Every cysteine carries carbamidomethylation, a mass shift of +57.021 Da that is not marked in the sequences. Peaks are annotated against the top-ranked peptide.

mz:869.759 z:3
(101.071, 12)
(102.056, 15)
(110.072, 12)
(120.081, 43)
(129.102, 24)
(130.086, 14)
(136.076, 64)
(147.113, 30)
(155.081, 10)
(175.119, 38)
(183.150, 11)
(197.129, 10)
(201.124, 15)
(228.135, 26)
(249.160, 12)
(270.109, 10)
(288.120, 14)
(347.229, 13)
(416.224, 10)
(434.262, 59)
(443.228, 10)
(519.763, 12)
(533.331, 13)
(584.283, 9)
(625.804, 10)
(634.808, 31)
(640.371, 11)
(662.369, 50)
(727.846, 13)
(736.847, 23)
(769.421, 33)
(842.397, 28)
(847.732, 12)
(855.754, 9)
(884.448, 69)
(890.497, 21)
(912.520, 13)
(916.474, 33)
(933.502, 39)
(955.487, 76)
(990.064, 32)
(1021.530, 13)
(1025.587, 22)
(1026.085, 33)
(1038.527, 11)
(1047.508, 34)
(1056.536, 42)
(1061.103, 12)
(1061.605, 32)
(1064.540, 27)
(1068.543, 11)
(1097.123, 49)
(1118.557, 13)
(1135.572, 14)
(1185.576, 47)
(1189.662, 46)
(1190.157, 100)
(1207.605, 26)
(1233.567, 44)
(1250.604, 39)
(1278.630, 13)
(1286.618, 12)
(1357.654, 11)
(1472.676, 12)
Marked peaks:
mz,ion
147.113,y1
347.229,y3
434.262,y4
533.331,y5
662.369,y6
933.502,y8
1064.540,y9
1135.572,y10
1250.604,y11
625.804,y11²⁺
640.371,b5
769.421,b6
884.448,b7
955.487,b8
1056.536,b9
1185.576,b10
1286.618,b11
1357.654,b12
1472.676,b13
736.847,b13²⁺
129.102,y1-H2O
130.086,y1-NH3
916.474,y8-NH3
1047.508,y9-NH3
1118.557,y10-NH3
1233.567,y11-NH3
1038.527,b9-H2O
519.763,b9-H2O²⁺
584.283,b10-H2O²⁺
634.808,b11-H2O²⁺
727.846,b13-H2O²⁺
201.124,internal SL
270.109,internal DAT-H2O
288.120,internal DAT
101.071,immonium Q
102.056,immonium E
Putative peptide: LQRELEDATETADAMNR[Deamidated]EVSSLK
ID confidence: leaning, 80%
Next best: LQRELEDATETADAMN[Deamidated]REVSSLK [doubtful, 20%]

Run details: Sample species: Homo sapiens. Sample details: material: stimulated saliva; extract: LysC and trypsin digest; method: nano-LC C18 reversed phase, Q Exactive HF, top12 DDA HCD. The protein sample was treated with trypsin for digestion. Fragmentation used: HCD.